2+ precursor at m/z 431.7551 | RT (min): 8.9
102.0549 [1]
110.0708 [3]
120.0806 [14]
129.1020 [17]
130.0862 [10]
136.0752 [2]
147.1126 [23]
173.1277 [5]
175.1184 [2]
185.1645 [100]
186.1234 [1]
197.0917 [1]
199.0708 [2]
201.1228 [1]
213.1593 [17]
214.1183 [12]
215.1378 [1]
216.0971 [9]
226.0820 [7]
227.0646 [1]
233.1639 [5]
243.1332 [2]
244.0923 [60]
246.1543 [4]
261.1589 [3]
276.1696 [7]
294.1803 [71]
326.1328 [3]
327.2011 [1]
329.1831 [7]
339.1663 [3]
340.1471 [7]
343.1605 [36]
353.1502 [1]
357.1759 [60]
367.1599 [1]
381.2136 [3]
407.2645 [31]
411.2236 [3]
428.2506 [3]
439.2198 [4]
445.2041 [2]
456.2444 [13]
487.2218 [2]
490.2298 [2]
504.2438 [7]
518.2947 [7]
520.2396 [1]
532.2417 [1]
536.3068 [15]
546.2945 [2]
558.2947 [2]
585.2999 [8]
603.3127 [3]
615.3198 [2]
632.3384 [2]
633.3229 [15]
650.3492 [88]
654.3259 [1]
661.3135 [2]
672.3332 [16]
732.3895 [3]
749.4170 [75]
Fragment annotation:
- 102.0549: imm. E
- 120.0806: imm. F
- 129.1020: y1-H2O
- 130.0862: y1-NH3
- 147.1126: y1
- 185.1645: a2
- 186.1234: internal VN-CO
- 213.1593: b2
- 214.1183: internal VN
- 215.1378: internal EL-CO
- 216.0971: internal NE-CO
- 226.0820: internal NE-H2O
- 233.1639: internal LF-CO
- 243.1332: internal EL
- 244.0923: internal NE
- 261.1589: internal LF
- 276.1696: y2-H2O
- 294.1803: y2
- 327.2011: b3
- 339.1663: internal NEL-H2O
- 343.1605: internal VNE
- 357.1759: internal NEL
- 407.2645: y3
- 428.2506: a4
- 439.2198: b4-NH3
- 456.2444: b4
- 504.2438: internal NELF
- 518.2947: y4-H2O
- 536.3068: y4
- 632.3384: y5-H2O
- 633.3229: y5-NH3
- 650.3492: y5
- 732.3895: y6-NH3
- 749.4170: y6
Proposed peptide: IVNELFK
Match probability: 0.99
PTMs: none
Chemical formula: C41H67N9O11
Precursor mass error: -0.4 ppm
Share of listed intensity explained: 89%
Neutral mass: 861.496 Da
Order taken from the database: none

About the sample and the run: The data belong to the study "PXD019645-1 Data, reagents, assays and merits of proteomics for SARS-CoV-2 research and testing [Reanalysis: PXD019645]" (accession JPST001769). Protein digestion was performed with trypsin. Mass spectrometer used: Orbitrap Fusion Lumos.